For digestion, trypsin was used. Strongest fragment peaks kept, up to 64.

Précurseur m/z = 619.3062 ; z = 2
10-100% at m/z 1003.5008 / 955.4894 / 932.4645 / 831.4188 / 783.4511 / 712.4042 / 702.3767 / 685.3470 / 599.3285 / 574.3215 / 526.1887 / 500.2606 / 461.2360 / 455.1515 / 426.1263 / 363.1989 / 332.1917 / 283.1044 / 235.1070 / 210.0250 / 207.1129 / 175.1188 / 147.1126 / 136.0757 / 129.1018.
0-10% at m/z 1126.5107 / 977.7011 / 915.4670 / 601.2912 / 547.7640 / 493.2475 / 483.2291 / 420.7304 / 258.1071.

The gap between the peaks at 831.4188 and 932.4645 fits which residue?
The gap comes to 101.0457. The residue that fits is threonine (T), residue mass 101.0477.

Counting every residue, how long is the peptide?
Number of residues: 11.

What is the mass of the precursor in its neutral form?
Neutral mass = 2 × (m/z − 1.00728) = 1236.598 Da.

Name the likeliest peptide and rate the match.
AYATEQIEGQK (confidence 99%)

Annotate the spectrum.
147.1126,y1
332.1917,y3
461.2360,y4
574.3215,y5
702.3767,y6
831.4188,y7
932.4645,y8
1003.5008,y9
235.1070,b2
129.1018,y1-18
685.3470,y6-17
493.2475,y9-18(2+)
207.1129,a2
258.1071,internal-EQ
136.0757,immonium Y

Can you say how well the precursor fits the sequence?
The m/z calculates to 619.3066, so the error is -0.6 ppm.